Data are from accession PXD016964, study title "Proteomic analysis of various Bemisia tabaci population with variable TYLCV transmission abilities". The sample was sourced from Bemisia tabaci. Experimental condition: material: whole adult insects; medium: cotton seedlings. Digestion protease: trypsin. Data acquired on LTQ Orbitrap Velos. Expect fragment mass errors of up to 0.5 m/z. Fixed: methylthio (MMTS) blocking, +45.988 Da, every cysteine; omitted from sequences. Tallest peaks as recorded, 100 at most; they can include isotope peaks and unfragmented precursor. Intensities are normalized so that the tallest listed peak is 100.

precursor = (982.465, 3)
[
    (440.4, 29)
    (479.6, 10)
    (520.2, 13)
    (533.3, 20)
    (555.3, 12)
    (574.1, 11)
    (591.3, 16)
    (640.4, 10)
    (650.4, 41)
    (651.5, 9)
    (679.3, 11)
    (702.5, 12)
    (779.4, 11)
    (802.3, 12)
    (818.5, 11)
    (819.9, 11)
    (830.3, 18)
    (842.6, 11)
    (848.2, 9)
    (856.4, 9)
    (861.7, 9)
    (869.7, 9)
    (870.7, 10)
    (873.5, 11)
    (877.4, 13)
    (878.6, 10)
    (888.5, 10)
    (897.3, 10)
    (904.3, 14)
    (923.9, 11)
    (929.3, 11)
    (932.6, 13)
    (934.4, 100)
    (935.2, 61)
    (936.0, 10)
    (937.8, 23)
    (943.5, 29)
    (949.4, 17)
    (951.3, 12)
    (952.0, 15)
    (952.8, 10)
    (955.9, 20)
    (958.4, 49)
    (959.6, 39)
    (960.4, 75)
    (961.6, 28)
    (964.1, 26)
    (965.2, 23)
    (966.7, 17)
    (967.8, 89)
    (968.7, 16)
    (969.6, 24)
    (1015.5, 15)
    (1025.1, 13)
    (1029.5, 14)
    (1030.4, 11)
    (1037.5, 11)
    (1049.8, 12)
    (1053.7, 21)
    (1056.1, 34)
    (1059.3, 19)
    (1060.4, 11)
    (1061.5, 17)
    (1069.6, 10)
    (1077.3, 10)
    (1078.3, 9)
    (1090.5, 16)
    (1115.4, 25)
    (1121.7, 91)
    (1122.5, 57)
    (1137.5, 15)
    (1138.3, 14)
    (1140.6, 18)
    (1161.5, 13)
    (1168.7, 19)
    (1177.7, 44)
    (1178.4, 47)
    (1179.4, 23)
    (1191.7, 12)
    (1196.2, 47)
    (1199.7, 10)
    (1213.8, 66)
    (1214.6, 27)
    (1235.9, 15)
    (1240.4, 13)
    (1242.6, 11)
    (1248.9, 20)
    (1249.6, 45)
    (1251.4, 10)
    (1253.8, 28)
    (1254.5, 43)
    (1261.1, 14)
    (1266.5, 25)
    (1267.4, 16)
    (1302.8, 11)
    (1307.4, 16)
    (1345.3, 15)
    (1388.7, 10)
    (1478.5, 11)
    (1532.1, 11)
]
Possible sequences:
- CGNQAAIMELDDGLKYSFLQFDPAPR [probable]
Formula: C129H197N33O40S3 | Intensity explained: 26% | Protein match: Serine/threonine-protein phosphatase (BEMITA_LOCUS5347, A0A9P0F015) | Position in protein: 269-294 | Organism: Bemisia tabaci | Neutral mass: 2944.373 Da | Residues the ladder does not order: C1-Q4, E9-D12, G13-Y16, P23-R26
What each peak is: 440.4: y4, 555.3: y5, 702.5: y6, 830.3: y7, 943.5: y8, 1090.5: y9, 1177.7: y10, 819.9: y14^2, 1056.1: y18^2, 1121.7: y19^2, 1178.4: y20^2, 1213.8: y21^2, 1249.6: y22^2, 520.2: b5, 591.3: b6, 1196.2: b21^2, 1253.8: b22^2